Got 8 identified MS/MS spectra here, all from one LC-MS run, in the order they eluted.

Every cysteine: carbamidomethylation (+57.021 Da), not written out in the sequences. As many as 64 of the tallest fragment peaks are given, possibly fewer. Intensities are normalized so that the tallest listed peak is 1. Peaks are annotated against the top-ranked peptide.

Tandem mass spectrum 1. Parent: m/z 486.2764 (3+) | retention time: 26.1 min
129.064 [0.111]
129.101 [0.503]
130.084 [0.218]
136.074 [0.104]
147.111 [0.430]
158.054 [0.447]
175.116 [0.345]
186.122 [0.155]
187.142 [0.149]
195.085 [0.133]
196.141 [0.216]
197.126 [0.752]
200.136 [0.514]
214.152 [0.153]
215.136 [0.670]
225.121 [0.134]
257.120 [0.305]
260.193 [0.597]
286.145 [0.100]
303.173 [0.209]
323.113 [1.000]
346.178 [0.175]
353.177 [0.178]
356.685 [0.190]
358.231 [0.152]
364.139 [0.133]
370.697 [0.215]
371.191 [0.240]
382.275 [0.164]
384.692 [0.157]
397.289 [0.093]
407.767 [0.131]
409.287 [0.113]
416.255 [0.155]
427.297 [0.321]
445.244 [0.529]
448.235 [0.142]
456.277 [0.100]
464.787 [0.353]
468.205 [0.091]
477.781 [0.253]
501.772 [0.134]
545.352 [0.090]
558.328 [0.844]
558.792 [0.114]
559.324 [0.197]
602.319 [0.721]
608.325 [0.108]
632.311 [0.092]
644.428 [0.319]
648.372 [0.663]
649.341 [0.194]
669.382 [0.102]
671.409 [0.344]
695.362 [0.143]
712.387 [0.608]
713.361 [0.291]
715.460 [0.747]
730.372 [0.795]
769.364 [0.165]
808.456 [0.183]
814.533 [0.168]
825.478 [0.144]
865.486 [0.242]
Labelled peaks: y1 +R = 175.116, y3 +NG = 346.178, y4 +V = 445.244, y5 +L = 558.328, y6 +I = 671.409, y8 +GH = 865.486, y9²⁺ +H = 501.772, y10²⁺ +N = 558.792, y11²⁺ +V = 608.325, b2-NH3 = 225.121, b6-NH3 = 632.311, b7-NH3 = 769.364, b7-H2O²⁺ = 384.692, a2 = 214.152
What it could be: {"QLVNHGHILVNGR": "very high, 99%"}
PTMs: none
Elemental formula: C63H105N23O17
Calculated monoisotopic mass: 1455.8059 Da

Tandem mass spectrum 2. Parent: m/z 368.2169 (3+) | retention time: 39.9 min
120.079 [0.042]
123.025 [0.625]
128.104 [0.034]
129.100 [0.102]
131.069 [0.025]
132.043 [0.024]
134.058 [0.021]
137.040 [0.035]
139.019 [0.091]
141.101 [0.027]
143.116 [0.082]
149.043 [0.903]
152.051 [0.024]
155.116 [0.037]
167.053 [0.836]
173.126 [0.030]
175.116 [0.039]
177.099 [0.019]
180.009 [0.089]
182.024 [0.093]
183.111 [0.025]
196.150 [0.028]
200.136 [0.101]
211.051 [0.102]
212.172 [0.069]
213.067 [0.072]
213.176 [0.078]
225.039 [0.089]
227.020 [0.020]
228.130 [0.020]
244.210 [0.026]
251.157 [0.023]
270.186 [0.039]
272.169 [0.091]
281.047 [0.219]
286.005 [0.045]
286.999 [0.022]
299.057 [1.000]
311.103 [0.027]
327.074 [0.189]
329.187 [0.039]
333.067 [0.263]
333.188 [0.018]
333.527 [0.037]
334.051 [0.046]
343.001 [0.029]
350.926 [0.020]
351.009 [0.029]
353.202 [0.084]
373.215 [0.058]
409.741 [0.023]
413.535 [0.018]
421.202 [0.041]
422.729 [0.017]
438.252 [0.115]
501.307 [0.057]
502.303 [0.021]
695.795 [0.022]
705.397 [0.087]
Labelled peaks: y1 +R = 175.116, y2 +P = 272.169, y3 +T = 373.215, y4 +K = 501.307, y4²⁺ = 251.157, y6 +GF = 705.397, y6²⁺ = 353.202, y7²⁺ +L = 409.741, y8²⁺ +G = 438.252, b2 +NI = 228.130, a2 = 200.136, immonium F = 120.079
What it could be: {"NIGLGFKTPR": "high, 90%"}
PTMs: none
Elemental formula: C50H83N15O13
Calculated monoisotopic mass: 1101.6295 Da

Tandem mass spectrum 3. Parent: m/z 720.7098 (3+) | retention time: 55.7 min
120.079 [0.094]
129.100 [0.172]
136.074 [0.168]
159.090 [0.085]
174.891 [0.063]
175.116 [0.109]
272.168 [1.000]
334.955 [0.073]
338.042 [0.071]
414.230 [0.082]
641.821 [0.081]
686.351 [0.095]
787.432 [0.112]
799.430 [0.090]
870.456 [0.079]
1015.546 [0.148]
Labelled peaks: y1 +R = 175.116, y2 +P = 272.168, y7 = 799.430, y8 +A = 870.456, b7 = 787.432, b9 +LD = 1015.546, immonium Y = 136.074
What it could be: {"ISGRPLYLDM[Oxidation]QATTPIDPR": "high, 90%"}
PTMs: oxidation on M10
Elemental formula: C94H154N26O30S
Calculated monoisotopic mass: 2159.1045 Da

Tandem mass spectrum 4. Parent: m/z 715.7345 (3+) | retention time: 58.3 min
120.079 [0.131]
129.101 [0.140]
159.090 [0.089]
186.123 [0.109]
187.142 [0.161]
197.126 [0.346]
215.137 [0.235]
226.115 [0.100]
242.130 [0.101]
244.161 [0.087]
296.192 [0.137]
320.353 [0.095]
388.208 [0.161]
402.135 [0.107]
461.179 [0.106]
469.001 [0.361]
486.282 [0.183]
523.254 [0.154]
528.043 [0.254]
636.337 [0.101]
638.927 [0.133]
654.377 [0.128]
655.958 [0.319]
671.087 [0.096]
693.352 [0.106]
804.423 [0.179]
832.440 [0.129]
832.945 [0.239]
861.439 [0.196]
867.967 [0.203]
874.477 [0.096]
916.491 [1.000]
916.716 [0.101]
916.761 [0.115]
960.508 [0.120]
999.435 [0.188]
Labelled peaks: y4 = 523.254, y5 +L = 636.337, y7 +PA = 804.423, y8 +G = 861.439, y9 +V = 960.508, y17²⁺ = 832.440, y18²⁺ +A = 867.967, y19²⁺ +P = 916.491, b2 +LT = 215.137, b2-H2O = 197.126, b3-H2O = 296.192, a2 = 187.142, PAG internal = 226.115, y17²⁺ iso1 = 832.945
What it could be: {"LTVPAGGARPAPPVGPALGQYR": "high, 90%"}
PTMs: none
Elemental formula: C97H157N29O26
Calculated monoisotopic mass: 2144.1855 Da

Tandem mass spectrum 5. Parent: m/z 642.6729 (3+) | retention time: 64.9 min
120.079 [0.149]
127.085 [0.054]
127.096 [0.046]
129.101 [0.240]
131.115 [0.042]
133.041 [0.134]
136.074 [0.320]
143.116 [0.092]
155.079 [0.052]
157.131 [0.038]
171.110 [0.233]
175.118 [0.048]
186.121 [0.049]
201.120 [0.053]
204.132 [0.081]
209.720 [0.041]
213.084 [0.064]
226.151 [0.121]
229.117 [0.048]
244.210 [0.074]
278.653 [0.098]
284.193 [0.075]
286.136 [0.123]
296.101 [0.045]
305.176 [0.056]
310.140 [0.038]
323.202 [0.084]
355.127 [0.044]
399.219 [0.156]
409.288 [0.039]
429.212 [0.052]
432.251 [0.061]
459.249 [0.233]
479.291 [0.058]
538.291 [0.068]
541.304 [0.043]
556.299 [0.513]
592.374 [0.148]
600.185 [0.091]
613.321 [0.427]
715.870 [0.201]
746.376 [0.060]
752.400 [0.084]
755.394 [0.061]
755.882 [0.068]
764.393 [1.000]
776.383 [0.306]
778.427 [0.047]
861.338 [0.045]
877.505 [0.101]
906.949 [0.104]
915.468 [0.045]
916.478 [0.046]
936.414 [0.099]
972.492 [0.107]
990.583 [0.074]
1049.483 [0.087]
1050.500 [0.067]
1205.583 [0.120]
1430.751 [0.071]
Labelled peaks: y2 +GK = 204.132, y3 +T = 305.176, y5 +PG = 459.249, y6 +P = 556.299, y6²⁺ = 278.653, y7 +G = 613.321, y8 +Y = 776.383, y9 +C = 936.414, y10 +L = 1049.483, y12 +GV = 1205.583, y14²⁺ +PK = 715.870, y15²⁺ +P = 764.393, y18²⁺ +GID = 906.949, b2 +LG = 171.110, b3 +I = 284.193, b4 +D = 399.219, b8 = 778.427, b9 +V = 877.505, b10 +L = 990.583, y1-H2O = 129.101, y2-H2O = 186.121, y6-H2O = 538.291, y15-H2O²⁺ = 755.394, y15-NH3²⁺ = 755.882, a2 = 143.116, GP-CO internal = 127.085, GP internal = 155.079, ID-CO internal = 201.120, DP internal = 213.084, PK internal = 226.151, ID internal = 229.117, GID internal = 286.136, PPK internal = 323.202, PPKGV internal = 479.291, PPKGVL internal = 592.374, immonium C(cam) = 133.041, immonium Y = 136.074
What it could be: {"LGIDPPKGVLCYGPPGTGK": "high, 90%"}
PTMs: only the fixed ones
Elemental formula: C87H140N22O25S
Calculated monoisotopic mass: 1925.0081 Da

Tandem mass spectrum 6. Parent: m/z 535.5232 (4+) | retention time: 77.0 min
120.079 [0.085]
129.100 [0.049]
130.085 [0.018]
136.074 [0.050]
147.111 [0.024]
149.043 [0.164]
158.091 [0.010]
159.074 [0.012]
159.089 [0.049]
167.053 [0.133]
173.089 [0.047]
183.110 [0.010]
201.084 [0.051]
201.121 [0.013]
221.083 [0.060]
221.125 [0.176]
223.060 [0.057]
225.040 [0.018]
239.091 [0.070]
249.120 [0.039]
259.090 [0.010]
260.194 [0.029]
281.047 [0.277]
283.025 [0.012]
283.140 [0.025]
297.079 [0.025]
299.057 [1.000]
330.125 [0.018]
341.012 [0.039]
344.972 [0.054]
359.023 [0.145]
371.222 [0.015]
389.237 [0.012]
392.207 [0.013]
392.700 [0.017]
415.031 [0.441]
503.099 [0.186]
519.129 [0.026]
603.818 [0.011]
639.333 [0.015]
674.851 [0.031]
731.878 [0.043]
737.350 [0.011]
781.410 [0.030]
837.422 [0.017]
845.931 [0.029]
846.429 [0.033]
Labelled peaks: y1 +K = 147.111, y2 +L = 260.194, y3 +E = 389.237, y10²⁺ = 603.818, y11²⁺ +A = 639.333, y12²⁺ +A = 674.851, y13²⁺ +N = 731.878, y14²⁺ +V = 781.410, y15²⁺ +E = 845.931, b2 +TF = 249.120, y1-H2O = 129.100, y1-NH3 = 130.085, y3-H2O = 371.222, y15-NH3²⁺ = 837.422, a2 = 221.125, immonium F = 120.079, y15²⁺ iso1 = 846.429
What it could be: {"TFAEEVNAAFRDAAEKELK": "high, 90%"}
PTMs: none
Elemental formula: C94H147N25O32
Calculated monoisotopic mass: 2138.0644 Da

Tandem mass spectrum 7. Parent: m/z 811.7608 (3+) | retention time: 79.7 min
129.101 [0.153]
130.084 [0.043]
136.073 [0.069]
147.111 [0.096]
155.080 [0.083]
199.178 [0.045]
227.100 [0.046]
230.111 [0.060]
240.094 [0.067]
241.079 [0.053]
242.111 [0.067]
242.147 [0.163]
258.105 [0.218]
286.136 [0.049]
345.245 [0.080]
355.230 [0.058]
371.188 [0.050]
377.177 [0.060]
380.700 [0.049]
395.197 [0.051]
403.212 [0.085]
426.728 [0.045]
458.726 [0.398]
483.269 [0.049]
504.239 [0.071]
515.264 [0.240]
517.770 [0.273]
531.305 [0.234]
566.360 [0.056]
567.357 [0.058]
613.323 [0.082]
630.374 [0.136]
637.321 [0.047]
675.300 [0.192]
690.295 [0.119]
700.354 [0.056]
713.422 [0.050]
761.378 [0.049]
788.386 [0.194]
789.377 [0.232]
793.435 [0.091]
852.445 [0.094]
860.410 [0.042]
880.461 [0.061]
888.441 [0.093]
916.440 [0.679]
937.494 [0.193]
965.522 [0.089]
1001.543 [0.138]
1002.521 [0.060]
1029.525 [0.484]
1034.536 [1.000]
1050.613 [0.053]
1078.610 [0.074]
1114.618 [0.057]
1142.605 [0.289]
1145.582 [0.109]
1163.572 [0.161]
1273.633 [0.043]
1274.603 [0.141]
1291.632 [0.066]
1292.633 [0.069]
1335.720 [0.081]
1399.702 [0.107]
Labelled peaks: y1 +K = 147.111, y3 +VV = 345.245, y5 +GE = 531.305, y6 +V = 630.374, y7 +Y = 793.435, y8 +S = 880.461, y9 +G = 937.494, y10 +P = 1034.536, y10²⁺ = 517.770, y11 +E = 1163.572, y12 +Q = 1291.632, b5 = 675.300, b6 +L = 788.386, b7 +Q = 916.440, b7²⁺ = 458.726, b8 +L = 1029.525, b8²⁺ = 515.264, b9 +L = 1142.605, b11 +QE = 1399.702, b11²⁺ = 700.354, y1-H2O = 129.101, y1-NH3 = 130.084, y11-H2O = 1145.582, y12-H2O = 1273.633, y12-NH3 = 1274.603, y12-H2O²⁺ = 637.321, b7-CH4SO = 852.445, b8-CH4SO = 965.522, b9-CH4SO = 1078.610, a7 = 888.441, a9 = 1114.618, PG internal = 155.080, EP internal = 227.100, QE-CO internal = 230.111, QE-H2O internal = 240.094, PGS internal = 242.111, LQ internal = 242.147, QE internal = 258.105, VGE internal = 286.136, LQL internal = 355.230, ELQ internal = 371.188, PGSYV internal = 504.239, immonium Y = 136.073, y12 iso1 = 1292.633
What it could be: {"M[Oxidation]LREELQLLQEPGSYVGEVVK": "very high, 99%"}
PTMs: oxidation on M1
Elemental formula: C107H177N27O35S
Calculated monoisotopic mass: 2432.2621 Da

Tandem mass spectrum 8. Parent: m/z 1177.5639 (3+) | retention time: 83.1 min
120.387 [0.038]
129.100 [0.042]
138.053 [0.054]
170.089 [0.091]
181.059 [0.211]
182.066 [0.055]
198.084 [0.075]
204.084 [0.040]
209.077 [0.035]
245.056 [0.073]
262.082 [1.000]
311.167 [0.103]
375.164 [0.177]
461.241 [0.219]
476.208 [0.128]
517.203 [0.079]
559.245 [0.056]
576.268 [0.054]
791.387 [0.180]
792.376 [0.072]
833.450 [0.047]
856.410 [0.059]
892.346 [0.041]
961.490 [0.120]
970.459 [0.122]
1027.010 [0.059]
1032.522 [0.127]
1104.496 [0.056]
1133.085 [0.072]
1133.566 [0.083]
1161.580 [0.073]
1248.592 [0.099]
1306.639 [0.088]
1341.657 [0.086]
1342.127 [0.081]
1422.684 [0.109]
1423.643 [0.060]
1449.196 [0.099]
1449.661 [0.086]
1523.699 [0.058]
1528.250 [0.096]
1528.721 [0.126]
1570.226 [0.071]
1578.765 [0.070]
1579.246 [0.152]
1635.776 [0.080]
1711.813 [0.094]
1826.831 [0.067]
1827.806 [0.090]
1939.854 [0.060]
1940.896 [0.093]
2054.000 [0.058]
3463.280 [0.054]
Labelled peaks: y4 = 461.241, y5 +D = 576.268, y7 +SK = 791.387, y9 +GI = 961.490, y10 +A = 1032.522, y11 +E = 1161.580, y14 +GGF = 1422.684, y17 +STT = 1711.813, y17²⁺ = 856.410, y18 +D = 1826.831, y19²⁺ +I = 970.459, y20²⁺ +I = 1027.010, y22²⁺ +VL = 1133.085, y24²⁺ +CA = 1248.592, y26²⁺ +AD = 1341.657, y28²⁺ +SQ = 1449.196, y30²⁺ +GT = 1528.250, y31²⁺ +T = 1578.765, b2 +NM[Oxidation] = 262.082, b3 +I = 375.164, b4 +T = 476.208, y5-NH3 = 559.245, y31-NH3²⁺ = 1570.226, b2-CH4SO = 198.084, b2-NH3 = 245.056, b3-CH4SO = 311.167
What it could be: {"NM[Oxidation]ITGTSQADCAVLIIDSTTGGFEAGISKDGQTR": "high, 90%"}
PTMs: oxidation on M2
Elemental formula: C145H240N42O56S2
Calculated monoisotopic mass: 3529.6665 Da

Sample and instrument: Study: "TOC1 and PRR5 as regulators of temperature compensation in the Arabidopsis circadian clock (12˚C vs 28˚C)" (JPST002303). Sample: Arabidopsis thaliana. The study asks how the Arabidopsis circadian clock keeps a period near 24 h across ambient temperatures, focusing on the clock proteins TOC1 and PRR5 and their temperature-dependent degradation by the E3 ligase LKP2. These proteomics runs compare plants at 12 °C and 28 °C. The peptides come from proteins digested with trypsin. Run on Orbitrap Exploris 480, fragmented with HCD.